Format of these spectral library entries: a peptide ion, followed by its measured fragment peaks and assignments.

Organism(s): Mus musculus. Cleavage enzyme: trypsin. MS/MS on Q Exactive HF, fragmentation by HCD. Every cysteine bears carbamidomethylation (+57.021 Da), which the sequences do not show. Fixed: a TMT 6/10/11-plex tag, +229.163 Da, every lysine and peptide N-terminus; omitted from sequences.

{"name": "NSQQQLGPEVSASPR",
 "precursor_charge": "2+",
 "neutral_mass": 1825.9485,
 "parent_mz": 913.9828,
 "masses": [1672.838, 1669.830, 1668.829, 1654.815, 1651.812, 1639.818, 1597.792, 1580.762, 1483.749, 1396.715, 1379.691, 1310.688, 1268.659, 1251.631, 1211.622, 1183.623, 1140.599, 1123.575, 1122.589, 1012.542, 985.526, 968.498, 928.504, 911.479, 905.468, 900.510, 899.457, 883.483, 882.427, 842.436, 818.594, 817.591, 815.421, 798.395, 787.426, 770.400, 704.389, 687.363, 659.367, 616.341, 576.330, 571.272, 559.304, 542.277, 541.292, 531.309, 517.273, 508.239, 448.271, 431.245, 430.241, 413.234, 413.203, 410.203, 408.214, 407.156, 403.250, 397.208, 395.191, 383.192, 376.276, 368.156, 359.203, 355.197, 353.145, 344.213, 344.156, 342.177, 326.171, 325.150, 324.166, 316.218, 301.430, 299.192, 284.124, 272.172, 257.124, 256.129, 255.145, 248.181, 247.197, 240.098, 239.114, 230.176, 230.170, 230.150, 227.103, 216.098, 212.139, 199.108, 188.160, 186.153, 185.103, 176.160, 175.156, 175.119, 173.150, 158.092, 155.081, 140.082],
 "heights": [29, 38, 24, 10, 7, 4, 11, 4, 17, 7, 7, 5, 15, 10, 10, 4, 17, 9, 6, 29, 32, 9, 44, 10, 10, 14, 59, 6, 6, 22, 38, 14, 90, 12, 26, 6, 21, 54, 24, 48, 17, 4, 55, 4, 8, 27, 24, 5, 13, 47, 15, 5, 5, 4, 7, 6, 30, 5, 5, 7, 4, 5, 18, 6, 5, 58, 4, 15, 13, 4, 7, 25, 5, 5, 27, 40, 8, 7, 72, 6, 7, 7, 4, 9, 100, 5, 35, 5, 12, 8, 13, 7, 4, 8, 4, 27, 8, 12, 12, 14],
 "label": ["", "", "", "", "", "", "", "", "y14", "y13", "", "b10", "y12", "y12-NH3", "b9", "a9", "y11", "y11-NH3", "y11-H2O", "y10", "b7", "b7-NH3", "b6", "b6-NH3", "parent-NH3²⁺", "a6", "y9", "", "y9-NH3", "y8", "", "", "b5", "b5-NH3", "a5", "", "", "b4", "a4", "y6", "", "internal-PEVSAS", "b3", "b3-NH3", "b3-H2O", "a3", "y5", "", "", "b2", "y4", "b2-H2O", "internal-PEVS", "", "", "", "a2", "internal-LGPE", "", "internal-GPEV", "", "", "y3", "", "", "b1", "internal-SQQ", "y3-NH3", "internal-PEV", "", "", "a1", "", "", "internal-GPE", "y2", "internal-QQ", "internal-ASP", "y2-NH3", "", "", "", "", "", "tag ion", "", "internal-PE", "internal-SQ", "", "internal-PE-CO", "", "", "", "", "", "y1", "", "y1-NH3", "internal-GP", ""]}
Confidence: near certain